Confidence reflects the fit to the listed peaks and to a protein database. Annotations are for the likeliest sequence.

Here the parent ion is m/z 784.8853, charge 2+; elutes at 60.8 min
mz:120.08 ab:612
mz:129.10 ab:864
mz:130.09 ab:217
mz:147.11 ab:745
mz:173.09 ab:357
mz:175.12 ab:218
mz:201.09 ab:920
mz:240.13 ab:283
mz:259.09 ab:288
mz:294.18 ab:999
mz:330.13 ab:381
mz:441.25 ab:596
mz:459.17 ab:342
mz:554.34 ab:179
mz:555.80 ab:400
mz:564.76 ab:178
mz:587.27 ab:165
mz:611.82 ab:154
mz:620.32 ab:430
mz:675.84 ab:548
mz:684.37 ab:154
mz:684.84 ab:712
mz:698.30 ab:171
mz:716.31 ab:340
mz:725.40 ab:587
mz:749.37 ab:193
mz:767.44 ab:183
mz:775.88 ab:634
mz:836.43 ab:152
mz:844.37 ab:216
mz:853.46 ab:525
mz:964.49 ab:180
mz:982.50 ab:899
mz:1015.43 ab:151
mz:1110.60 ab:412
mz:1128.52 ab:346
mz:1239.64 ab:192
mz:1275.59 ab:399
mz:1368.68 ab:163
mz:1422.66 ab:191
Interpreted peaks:
ion	m/z
imm(F)	120.08
y1-H2O	129.10
y1-NH3	130.09
y1	147.11
a2	173.09
b2	201.09
internal EE	259.09
y2	294.18
b3	330.13
y3	441.25
b4	459.17
y4	554.34
y9++	555.80
b10++	564.76
b5	587.27
y10++	620.32
y11-H2O++	675.84
y11++	684.84
b6-H2O	698.30
b6	716.31
y6	725.40
y12++	749.37
prec-H2O++	775.88
y7-NH3	836.43
b7	844.37
y7	853.46
y8-H2O	964.49
y8	982.50
b9	1015.43
y9	1110.60
b10	1128.52
y10	1239.64
b11	1275.59
y11	1368.68
b12	1422.66
Proposed sequence: AEEEKEQGNLFFK [confident]
Molecular formula: C70H105N17O24
Calculated monoisotopic mass: 1567.7518 Da
Precursor mass error: +2.7 ppm
Bond coverage: 11 of 12
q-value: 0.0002
From protein: Stress-induced-phosphoprotein 1 (Stip1, Q9VPN5)
Residues: 310-322
Organism: Drosophila melanogaster
Residues whose order the peaks leave open: G8-N9

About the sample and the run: organism=Drosophila melanogaster. Recorded for this sample: strain: S2R+; material: cells; silac mix: Hakai knockdown (heavy) vs lacZ control knockdown (light), forward. The peptides come from proteins digested with trypsin. The spectra come from Q Exactive Plus, and fragmentation was by HCD.